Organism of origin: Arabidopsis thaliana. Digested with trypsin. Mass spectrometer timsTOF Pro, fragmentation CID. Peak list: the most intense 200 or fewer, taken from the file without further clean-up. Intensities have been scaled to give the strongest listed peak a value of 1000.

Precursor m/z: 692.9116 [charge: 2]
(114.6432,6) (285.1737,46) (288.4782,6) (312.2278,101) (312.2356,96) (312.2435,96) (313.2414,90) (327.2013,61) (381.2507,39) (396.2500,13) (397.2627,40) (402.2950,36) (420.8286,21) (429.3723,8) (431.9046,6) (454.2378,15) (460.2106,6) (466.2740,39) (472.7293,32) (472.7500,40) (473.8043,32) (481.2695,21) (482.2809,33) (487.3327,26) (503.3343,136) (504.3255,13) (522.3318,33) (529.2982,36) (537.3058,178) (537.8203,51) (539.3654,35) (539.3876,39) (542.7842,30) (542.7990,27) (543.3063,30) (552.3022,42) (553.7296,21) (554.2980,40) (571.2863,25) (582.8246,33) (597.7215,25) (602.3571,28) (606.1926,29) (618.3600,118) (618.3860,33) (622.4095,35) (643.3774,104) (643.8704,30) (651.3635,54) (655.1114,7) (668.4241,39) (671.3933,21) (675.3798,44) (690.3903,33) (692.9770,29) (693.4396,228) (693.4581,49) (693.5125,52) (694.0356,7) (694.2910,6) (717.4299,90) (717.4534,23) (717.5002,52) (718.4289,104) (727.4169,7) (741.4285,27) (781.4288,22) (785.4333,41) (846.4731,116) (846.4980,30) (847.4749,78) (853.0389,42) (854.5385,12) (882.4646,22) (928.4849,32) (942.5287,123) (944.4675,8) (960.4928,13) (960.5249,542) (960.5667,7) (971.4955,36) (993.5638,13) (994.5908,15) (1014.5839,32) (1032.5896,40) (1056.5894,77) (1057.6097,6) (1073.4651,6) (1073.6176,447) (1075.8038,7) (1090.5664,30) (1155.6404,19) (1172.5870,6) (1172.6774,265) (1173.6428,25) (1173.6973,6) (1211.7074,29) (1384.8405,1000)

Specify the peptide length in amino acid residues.
Residue count: 12.

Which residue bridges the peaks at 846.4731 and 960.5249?
A residue mass of 114.0429, that of asparagine (N), matches the observed gap of 114.0518.

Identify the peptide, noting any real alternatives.
* VLVLNEVDKLSR (very strong, 99%)

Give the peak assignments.
  503.3343 y4
  618.3600 y5
  717.4299 y6
  846.4731 y7
  960.5249 y8
  1073.6176 y9
  537.3058 y9^2+
  1172.6774 y10
  643.3774 y11^2+
  312.2278 b3
  539.3654 b5
  1056.5894 y9-NH3
  1155.6404 y10-NH3
  522.3318 b5-NH3
  651.3635 b6-NH3
  993.5638 b9-NH3
  847.4749 y7 iso1

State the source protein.
Replication factor C subunit 3 (RFC3, Q8VXX4), residues 133 to 144 (not unique: other genes encoding it, 2).

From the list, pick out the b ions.
b3 and b5.

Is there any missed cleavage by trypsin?
1, on the C-terminal side of K9.

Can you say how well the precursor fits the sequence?
With a calculated m/z of 692.9116, the error comes to +0.1 ppm.